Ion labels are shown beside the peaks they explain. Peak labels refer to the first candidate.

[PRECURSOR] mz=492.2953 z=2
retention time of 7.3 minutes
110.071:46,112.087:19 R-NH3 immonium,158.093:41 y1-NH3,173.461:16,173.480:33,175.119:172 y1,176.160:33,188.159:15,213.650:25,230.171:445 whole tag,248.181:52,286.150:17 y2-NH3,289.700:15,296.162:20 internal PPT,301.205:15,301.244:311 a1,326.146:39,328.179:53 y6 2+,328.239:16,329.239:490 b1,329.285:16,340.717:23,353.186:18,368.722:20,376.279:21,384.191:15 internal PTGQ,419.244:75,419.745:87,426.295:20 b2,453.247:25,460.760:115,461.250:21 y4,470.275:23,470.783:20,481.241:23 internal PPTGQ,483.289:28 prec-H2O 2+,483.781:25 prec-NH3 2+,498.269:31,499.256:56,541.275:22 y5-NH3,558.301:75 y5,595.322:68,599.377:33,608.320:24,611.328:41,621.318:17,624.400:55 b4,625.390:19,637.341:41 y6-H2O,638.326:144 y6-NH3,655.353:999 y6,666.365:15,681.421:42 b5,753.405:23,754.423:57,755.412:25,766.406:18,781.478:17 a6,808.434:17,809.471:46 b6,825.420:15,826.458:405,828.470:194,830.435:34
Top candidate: [TMT6plex]-VPPTGQR
ID confidence: almost certain, 98%
Mods: a TMT 6/10/11-plex tag on the N-terminus | Formula: C40[13C]4H75N12[15N]O12 | Matched intensity: 63% | Bonds covered: 6 of 6 | Species: Chlamydomonas reinhardtii | Measured neutral mass: 982.576 Da

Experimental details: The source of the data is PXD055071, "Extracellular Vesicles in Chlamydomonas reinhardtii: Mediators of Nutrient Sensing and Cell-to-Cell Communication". Biological source: Chlamydomonas reinhardtii. Conditions of this sample: material: extracellular vesicles from culture medium. Proteolytic enzyme: trypsin. Spectra from Orbitrap Fusion, fragmentation method HCD.